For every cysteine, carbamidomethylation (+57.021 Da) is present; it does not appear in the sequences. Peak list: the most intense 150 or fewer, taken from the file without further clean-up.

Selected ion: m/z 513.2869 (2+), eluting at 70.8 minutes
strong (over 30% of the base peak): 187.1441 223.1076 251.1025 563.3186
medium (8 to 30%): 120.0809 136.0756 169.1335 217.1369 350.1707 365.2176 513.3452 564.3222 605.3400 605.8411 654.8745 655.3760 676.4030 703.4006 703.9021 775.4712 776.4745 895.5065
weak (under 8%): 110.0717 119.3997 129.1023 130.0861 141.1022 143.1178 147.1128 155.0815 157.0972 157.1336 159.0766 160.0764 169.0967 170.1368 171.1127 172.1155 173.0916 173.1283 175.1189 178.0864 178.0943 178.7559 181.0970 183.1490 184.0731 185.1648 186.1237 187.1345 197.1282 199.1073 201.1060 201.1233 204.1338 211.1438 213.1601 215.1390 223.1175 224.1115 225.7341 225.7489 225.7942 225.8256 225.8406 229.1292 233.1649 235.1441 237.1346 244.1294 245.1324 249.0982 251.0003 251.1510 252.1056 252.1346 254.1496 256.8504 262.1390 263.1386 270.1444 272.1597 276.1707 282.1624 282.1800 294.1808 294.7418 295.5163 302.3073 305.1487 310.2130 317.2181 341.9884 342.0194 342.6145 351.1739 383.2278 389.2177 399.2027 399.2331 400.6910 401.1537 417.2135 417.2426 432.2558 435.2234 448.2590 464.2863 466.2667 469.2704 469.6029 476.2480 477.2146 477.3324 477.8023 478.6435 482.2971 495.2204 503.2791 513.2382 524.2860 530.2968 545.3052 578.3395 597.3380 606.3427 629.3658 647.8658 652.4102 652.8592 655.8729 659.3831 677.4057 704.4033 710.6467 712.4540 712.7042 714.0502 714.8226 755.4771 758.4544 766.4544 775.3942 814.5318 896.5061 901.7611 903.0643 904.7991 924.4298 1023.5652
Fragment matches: 147.1128 y1 +K, 294.1808 y2 +F, 365.2176 y3 +A, 466.2667 y4 +T, 563.3186 y5 +P, 282.1624 y5++, 676.4030 y6 +I, 775.4712 y7 +V, 251.1025 b2 +SY, 350.1707 b3 +V, 129.1023 y1-H2O, 130.0861 y1-NH3, 276.1707 y2-H2O, 448.2590 y4-H2O, 545.3052 y5-H2O, 223.1076 a2, 155.0815 TA-H2O internal, 171.1127 PT-CO internal, 173.0916 TA internal, 181.0970 PT-H2O internal, 183.1490 IP-CO internal, 185.1648 VI-CO internal, 199.1073 PT internal, 211.1438 IP internal, 213.1601 VI internal, 235.1441 YV-CO internal, 252.1346 PTA-H2O internal, 263.1386 YV internal, 270.1444 PTA internal, 310.2130 VIP internal, 383.2278 IPTA internal, 417.2135 PTAF internal, 120.0809 imm(F), 136.0756 imm(Y), 224.1115 a2 iso1, 252.1056 b2 iso1, 351.1739 b3 iso1, 564.3222 y5 iso1, 677.4057 y6 iso1, 776.4745 y7 iso1
First choice: SYVIPTAFK (confidence 0.99)
Modifications: none; Monoisotopic mass: 1024.5593 Da; Error: -0.1 ppm; Bonds covered: 7 of 8; Protein's organism: Phaffia rhodozyma; Observed mass: 1024.559 Da

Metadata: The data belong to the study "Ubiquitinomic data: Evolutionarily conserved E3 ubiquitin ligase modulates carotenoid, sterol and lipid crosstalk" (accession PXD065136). The sample comes from Phaffia rhodozyma. The sample: strain: CBS 6938; material: cells; time: 12 h culture; extract: K-ε-GG ubiquitin remnant peptide enrichment. The digestion used trypsin. Spectra were recorded on Q Exactive HF-X using HCD fragmentation.